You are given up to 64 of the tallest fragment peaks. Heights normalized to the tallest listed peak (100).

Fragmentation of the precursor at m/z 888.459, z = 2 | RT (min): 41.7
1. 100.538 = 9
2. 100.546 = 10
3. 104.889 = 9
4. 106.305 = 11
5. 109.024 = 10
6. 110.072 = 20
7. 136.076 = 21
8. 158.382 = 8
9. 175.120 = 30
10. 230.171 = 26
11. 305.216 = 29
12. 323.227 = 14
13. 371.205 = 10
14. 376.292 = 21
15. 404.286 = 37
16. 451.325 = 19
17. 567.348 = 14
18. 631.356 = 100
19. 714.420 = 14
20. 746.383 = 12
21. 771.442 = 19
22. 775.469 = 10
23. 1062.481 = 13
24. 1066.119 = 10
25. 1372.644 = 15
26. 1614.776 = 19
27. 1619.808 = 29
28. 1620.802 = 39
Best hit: (tmtpro)-VYFGMQDGSVNVR
Assignment confidence: firm, 99%
PTMs: a TMTpro tag on the N-terminus
Elemental formula: C72[13C]7H123N19[15N]2O23S
Theoretical neutral mass: 1774.8997 Da
Explained intensity: 56%
Bonds covered: 7 of 12
From protein: Ribose-5-phosphate isomerase (Rpia, P47968)
Location: 287-299
Protein's organism: Mus musculus
Observed mass: 1774.903 Da
Residues the ladder does not order: M5-Q6, G8-V12
What each peak is: 175.12 [y1], 631.36 [y6], 746.38 [y7], 1372.64 [y12], 404.29 [b1], 567.35 [b2], 714.42 [b3], 771.44 [b4], 371.21 [y3-NH3], 376.29 [a1], 136.08 [imm Y], 305.22 [tag ion]

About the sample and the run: The sample under study is from Mus musculus. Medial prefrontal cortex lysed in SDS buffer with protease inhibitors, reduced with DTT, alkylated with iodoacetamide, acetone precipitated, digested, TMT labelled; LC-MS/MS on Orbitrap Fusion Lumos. The sample: material: medial prefrontal cortex. The proteins underwent trypsin digestion. Note that the instrument was Orbitrap Fusion Lumos.